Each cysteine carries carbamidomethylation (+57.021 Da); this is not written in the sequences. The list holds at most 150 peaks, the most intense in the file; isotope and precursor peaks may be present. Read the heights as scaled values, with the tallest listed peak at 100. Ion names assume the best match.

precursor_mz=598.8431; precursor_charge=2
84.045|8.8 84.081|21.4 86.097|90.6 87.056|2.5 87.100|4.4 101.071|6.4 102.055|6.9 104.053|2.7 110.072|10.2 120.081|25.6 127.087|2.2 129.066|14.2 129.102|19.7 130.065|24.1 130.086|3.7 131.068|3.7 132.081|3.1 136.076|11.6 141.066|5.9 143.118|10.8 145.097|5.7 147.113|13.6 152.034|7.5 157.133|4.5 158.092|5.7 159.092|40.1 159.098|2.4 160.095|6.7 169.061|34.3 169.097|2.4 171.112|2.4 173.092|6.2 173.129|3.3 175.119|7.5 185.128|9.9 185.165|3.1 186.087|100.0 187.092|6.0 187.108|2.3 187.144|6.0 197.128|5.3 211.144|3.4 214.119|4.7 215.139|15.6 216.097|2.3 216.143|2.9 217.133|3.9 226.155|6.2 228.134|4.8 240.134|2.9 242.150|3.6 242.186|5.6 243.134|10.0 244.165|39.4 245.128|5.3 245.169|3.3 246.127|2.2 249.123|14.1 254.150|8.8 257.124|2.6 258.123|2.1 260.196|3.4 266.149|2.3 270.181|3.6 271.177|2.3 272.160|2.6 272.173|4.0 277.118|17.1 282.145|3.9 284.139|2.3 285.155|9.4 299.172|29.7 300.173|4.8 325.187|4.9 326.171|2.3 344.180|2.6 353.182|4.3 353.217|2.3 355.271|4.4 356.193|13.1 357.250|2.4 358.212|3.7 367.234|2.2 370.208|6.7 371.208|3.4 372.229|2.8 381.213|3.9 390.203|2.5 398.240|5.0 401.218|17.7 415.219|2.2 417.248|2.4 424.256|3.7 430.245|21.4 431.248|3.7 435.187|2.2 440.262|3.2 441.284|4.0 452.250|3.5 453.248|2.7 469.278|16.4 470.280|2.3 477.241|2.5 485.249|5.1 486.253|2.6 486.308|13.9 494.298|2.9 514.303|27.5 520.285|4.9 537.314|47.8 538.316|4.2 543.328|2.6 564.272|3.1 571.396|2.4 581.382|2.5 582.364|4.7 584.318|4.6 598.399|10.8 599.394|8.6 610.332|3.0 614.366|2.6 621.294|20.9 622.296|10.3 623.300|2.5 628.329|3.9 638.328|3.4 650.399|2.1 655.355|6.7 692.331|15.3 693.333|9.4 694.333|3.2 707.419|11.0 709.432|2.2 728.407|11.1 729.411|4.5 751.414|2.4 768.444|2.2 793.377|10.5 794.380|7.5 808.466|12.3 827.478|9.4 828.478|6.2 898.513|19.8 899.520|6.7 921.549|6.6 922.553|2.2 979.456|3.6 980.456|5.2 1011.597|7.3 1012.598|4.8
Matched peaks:
| m/z | ion |
|---|---|
| 84.045 | imm Q-NH3 |
| 84.081 | imm K-NH3 |
| 86.097 | imm L/I |
| 87.056 | imm N |
| 87.100 | imm L/I M+1 |
| 101.071 | imm Q |
| 129.102 | y1-H2O |
| 130.086 | y1-NH3 |
| 143.118 | AV-CO internal |
| 147.113 | y1 |
| 157.133 | IA-CO internal |
| 158.092 | a2 |
| 159.092 | imm W |
| 160.095 | imm W M+1 |
| 169.061 | b2-NH3 |
| 171.112 | AV internal |
| 185.128 | IA internal |
| 186.087 | b2 |
| 187.092 | b2 M+1 |
| 214.119 | VN internal |
| 226.155 | y2-H2O |
| 242.150 | QI internal |
| 244.165 | y2 |
| 245.169 | y2 M+1 |
| 271.177 | a3 |
| 282.145 | b3-NH3 |
| 284.139 | WP internal |
| 285.155 | AVN internal |
| 299.172 | b3 |
| 300.173 | LW internal |
| 353.182 | b4-NH3 |
| 356.193 | y6-NH3^2 |
| 370.208 | b4 |
| 371.208 | ALW internal |
| 398.240 | IAVN internal |
| 430.245 | y3 |
| 431.248 | y3 M+1 |
| 441.284 | a5 |
| 452.250 | b5-NH3 |
| 469.278 | b5 |
| 470.280 | b5 M+1 |
| 485.249 | NALW internal |
| 486.253 | NALW internal M+1 |
| 543.328 | y4 |
| 614.366 | y5 |
| 728.407 | y6 |
| 729.411 | y6 M+1 |
| 827.478 | y7 |
| 828.478 | y7 M+1 |
| 898.513 | y8 |
| 899.520 | y8 M+1 |
| 1011.597 | y9 |
| 1012.598 | y9 M+1 |
Putative peptide: GQIAVNALWPK [near certain]
Formula: C56H89N15O14 | Theoretical neutral mass: 1195.6713 Da | Explained intensity: 51% | Cleavages seen: 9 of 10 | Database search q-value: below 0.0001 | Precursor neutral mass: 1195.672 Da | Order not shown by the fragments: G1-Q2

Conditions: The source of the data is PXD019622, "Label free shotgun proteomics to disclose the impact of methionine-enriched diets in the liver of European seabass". Sample: Dicentrarchus labrax. Recorded for this sample: material: liver; time: 85 days of feeding. Proteolytic enzyme: trypsin. Instrument used: Q Exactive.